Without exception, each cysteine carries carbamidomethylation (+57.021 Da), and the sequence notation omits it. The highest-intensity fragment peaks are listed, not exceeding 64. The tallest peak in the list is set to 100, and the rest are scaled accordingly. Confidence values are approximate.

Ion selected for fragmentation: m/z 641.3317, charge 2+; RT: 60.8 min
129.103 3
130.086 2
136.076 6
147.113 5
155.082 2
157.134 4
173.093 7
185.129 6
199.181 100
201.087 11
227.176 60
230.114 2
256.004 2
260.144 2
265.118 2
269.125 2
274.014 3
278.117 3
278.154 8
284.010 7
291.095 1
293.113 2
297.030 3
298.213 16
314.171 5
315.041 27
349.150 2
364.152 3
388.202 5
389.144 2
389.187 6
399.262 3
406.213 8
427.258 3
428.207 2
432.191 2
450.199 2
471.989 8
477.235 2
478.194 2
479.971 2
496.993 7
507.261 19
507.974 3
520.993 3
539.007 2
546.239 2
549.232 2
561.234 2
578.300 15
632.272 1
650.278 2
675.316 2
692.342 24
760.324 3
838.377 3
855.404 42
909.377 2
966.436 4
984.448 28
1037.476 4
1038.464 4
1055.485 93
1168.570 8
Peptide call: LLAEYNATQMK
Confidence: 0.99
PTMs: none; Precursor mass error: +4.2 ppm; Share of listed intensity explained: 86%; Bond coverage: 10 of 10; Organism: Homo sapiens; Order not fixed by the main ion series: none
Peaks accounted for:
129.103: y(1)-H2O
130.086: y(1)-NH3
136.076: Imm-Y
147.113: y(1)
155.082: AT-H2O internal
157.134: LA-CO internal
173.093: AT internal
185.129: LA internal
199.181: a(2)
201.087: AE internal
227.176: b(2)
230.114: TQ internal
260.144: y(2)-H2O
265.118: EY-CO internal
278.117: YN internal
278.154: y(2)
293.113: EY internal
298.213: b(3)
314.171: LAE internal
349.150: YNA internal
364.152: AEY internal
388.202: y(3)-H2O
389.187: y(3)-NH3
399.262: a(4)
406.213: y(3)
427.258: b(4)
428.207: y(7)++
432.191: ATQM internal
450.199: YNAT internal
477.235: LAEY internal
478.194: AEYN internal
507.261: y(4)
578.300: y(5)
675.316: y(6)-NH3
692.342: y(6)
838.377: y(7)-NH3
855.404: y(7)
966.436: y(8)-H2O
984.448: y(8)
1037.476: y(9)-H2O
1038.464: y(9)-NH3
1055.485: y(9)
1168.570: y(10)

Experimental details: The sample analysed here came from Homo sapiens. Proteins were proteolysed with trypsin. Fragmentation was carried out by HCD.